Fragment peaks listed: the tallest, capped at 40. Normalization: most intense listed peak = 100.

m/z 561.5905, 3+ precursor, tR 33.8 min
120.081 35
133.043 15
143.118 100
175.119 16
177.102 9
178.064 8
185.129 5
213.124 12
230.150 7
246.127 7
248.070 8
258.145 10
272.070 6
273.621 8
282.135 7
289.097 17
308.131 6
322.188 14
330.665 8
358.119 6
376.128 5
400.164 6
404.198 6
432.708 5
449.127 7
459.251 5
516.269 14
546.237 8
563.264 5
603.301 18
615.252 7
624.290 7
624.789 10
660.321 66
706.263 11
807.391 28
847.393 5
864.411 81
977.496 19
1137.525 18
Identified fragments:
175.119 → y1 +R
322.188 → y2 +F
459.251 → y3 +H
516.269 → y4 +G
603.301 → y5 +S
660.321 → y6 +G
330.665 → y6²⁺
807.391 → y7 +F
404.198 → y7²⁺
864.411 → y8 +G
432.708 → y8²⁺
977.496 → y9 +L
1137.525 → y10 +C[+57.0215]
258.145 → b2 +[+57.0215]-LS
546.237 → b4 +C[+57.0215]Q
706.263 → b5 +C[+57.0215]
847.393 → y8-NH3
624.290 → y11-H2O²⁺
624.789 → y11-NH3²⁺
400.164 → b3-H2O
143.118 → a1
230.150 → a2
248.070 → int(SC[+57.0215])
289.097 → int(C[+57.0215]Q)
358.119 → int(SC[+57.0215]Q-H2O)
376.128 → int(SC[+57.0215]Q)
449.127 → int(C[+57.0215]QC[+57.0215])
120.081 → imm F
133.043 → imm C(cam)
Call: [+57.0215]-LSC[+57.0215]QC[+57.0215]LGFGSGHFR, 75%

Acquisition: The analysed material came from Sus scrofa domesticus. The sample: material: decellularized heart extracellular matrix hydrogel. Digestion of the proteins employed trypsin. Fragmentation by HCD; spectra measured on Q Exactive HF.